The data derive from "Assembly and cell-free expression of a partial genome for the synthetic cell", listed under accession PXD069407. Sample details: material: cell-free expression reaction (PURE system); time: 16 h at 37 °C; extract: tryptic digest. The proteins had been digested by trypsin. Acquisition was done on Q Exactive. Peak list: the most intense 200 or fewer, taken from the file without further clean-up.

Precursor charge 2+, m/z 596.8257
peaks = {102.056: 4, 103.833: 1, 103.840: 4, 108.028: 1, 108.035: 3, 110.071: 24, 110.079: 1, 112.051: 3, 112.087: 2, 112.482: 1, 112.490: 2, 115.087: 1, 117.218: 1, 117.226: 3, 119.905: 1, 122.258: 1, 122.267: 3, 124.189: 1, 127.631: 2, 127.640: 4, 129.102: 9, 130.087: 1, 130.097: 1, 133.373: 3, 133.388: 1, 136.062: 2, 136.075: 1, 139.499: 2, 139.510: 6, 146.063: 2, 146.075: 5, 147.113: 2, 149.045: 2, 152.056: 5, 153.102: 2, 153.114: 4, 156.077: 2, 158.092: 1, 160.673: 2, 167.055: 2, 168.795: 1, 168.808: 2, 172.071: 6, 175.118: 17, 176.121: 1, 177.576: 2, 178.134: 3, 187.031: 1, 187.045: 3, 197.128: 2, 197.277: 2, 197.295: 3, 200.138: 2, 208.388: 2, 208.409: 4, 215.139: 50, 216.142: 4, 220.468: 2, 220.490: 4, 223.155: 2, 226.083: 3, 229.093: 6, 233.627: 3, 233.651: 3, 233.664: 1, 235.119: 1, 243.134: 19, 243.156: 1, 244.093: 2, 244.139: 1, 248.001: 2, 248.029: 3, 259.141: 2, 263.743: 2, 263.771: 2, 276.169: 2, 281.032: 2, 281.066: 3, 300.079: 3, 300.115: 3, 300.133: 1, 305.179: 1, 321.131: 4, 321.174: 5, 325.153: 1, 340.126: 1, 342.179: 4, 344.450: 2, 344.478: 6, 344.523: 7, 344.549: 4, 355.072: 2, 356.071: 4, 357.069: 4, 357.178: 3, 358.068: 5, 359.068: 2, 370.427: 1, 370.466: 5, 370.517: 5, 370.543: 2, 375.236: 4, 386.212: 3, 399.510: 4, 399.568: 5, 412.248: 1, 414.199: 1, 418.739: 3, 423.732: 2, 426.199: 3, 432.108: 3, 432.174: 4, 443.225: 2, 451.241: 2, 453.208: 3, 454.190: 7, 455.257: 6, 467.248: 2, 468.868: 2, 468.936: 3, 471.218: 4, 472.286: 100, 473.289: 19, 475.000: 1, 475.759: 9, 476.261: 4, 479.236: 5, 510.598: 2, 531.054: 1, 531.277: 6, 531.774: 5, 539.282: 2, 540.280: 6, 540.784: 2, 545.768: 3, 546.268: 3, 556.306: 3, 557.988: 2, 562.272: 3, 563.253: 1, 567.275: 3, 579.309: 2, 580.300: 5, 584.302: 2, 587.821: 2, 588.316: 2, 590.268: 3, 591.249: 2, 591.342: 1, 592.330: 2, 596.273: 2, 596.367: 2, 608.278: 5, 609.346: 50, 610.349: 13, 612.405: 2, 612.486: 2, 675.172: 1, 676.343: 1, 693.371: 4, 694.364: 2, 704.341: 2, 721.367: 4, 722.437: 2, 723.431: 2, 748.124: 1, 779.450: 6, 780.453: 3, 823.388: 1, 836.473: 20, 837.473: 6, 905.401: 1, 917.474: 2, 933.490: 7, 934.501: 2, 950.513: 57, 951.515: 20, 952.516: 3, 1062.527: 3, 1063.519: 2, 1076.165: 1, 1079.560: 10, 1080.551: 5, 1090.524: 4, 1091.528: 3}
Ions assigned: [(175.118, "y1 +R"), (276.169, "y2 +T"), (375.236, "y3 +V"), (472.286, "y4 +P"), (609.346, "y5 +H"), (305.179, "y5++"), (722.437, "y6 +L"), (779.450, "y7 +G"), (836.473, "y8 +G"), (418.739, "y8++"), (950.513, "y9 +N"), (475.759, "y9++"), (1079.560, "y10 +E"), (540.280, "y10++"), (243.134, "b2 +IE"), (357.178, "b3 +N"), (414.199, "b4 +G"), (471.218, "b5 +G"), (584.302, "b6 +L"), (721.367, "b7 +H"), (917.474, "b9 +PV"), (158.092, "y1-NH3"), (259.141, "y2-NH3"), (455.257, "y4-NH3"), (591.342, "y5-H2O"), (933.490, "y9-NH3"), (467.248, "y9-NH3++"), (1062.527, "y10-NH3"), (531.277, "y10-H2O++"), (453.208, "b5-H2O"), (454.190, "b5-NH3"), (567.275, "b6-NH3"), (704.341, "b7-NH3"), (215.139, "a2"), (443.225, "a5"), (556.306, "a6"), (693.371, "a7"), (587.821, "p-H2O++"), (588.316, "p-NH3++"), (172.071, "internal NG"), (197.128, "internal PV"), (226.083, "internal EN-H2O"), (229.093, "internal NGG"), (235.119, "internal HP"), (244.093, "internal EN"), (342.179, "internal NGGL"), (102.056, "immonium E"), (110.071, "immonium H"), (112.087, "immonium R-NH3"), (176.121, "y1 iso1"), (216.142, "a2 iso1"), (244.139, "b2 iso1"), (473.289, "y4 iso1"), (476.261, "y9++ iso1"), (531.774, "y10-H2O++ iso1"), (540.784, "y10++ iso1"), (610.349, "y5 iso1"), (780.453, "y7 iso1"), (837.473, "y8 iso1"), (934.501, "y9-NH3 iso1"), (951.515, "y9 iso1"), (952.516, "y9 iso2")]
Rank 1: IENGGLHPVTR (almost certain)
Calculated mass: 1191.6360 Da | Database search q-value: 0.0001 | Protein match: Phenylalanine--tRNA ligase alpha subunit (pheS, P67037) | Protein positions: 101-111 | Order not fixed by the main ion series: none